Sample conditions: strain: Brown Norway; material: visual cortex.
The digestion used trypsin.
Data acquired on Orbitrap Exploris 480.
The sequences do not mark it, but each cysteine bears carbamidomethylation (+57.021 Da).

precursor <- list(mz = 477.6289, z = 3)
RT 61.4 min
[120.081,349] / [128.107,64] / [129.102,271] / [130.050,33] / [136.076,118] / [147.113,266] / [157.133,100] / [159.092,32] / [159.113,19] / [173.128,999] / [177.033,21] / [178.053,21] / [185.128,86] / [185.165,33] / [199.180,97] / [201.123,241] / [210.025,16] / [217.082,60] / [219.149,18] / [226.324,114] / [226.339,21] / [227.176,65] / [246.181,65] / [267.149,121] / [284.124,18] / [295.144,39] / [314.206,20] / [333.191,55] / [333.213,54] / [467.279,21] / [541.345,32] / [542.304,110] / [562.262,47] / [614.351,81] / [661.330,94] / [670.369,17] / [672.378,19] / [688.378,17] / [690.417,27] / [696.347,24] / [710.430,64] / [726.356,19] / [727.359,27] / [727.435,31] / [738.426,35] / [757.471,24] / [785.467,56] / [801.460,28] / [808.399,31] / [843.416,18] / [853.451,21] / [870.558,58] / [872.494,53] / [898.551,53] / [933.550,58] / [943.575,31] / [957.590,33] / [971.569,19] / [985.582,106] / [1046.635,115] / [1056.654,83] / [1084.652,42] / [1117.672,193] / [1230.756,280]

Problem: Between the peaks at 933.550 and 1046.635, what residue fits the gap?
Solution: The gap amounts to 113.085; the matching residue is leucine or isoleucine (L/I) at residue mass 113.084.

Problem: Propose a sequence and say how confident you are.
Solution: TVLAISRPFISVK - 0.99

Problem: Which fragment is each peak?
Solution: y1 (147.113), y2 (246.181), y3 (333.213), y6 (690.417), y8 (933.550), y8(2+) (467.279), y9 (1046.635), y10 (1117.672), y11 (1230.756), b2 (201.123), b3 (314.206), b9 (985.582), y1-H2O (129.102), a2 (173.128), a9 (957.590), internal-LA-CO (157.133), internal-LA (185.128), imm. F (120.081)

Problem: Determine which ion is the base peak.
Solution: The annotation at m/z 173.128 is a2, which stands for the first 2 residues (TV), charge 1+, minus CO.

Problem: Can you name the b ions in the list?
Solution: b2, b3 and b9.

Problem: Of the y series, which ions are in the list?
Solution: y1, y2, y3, y6, y8, y9, y10 and y11.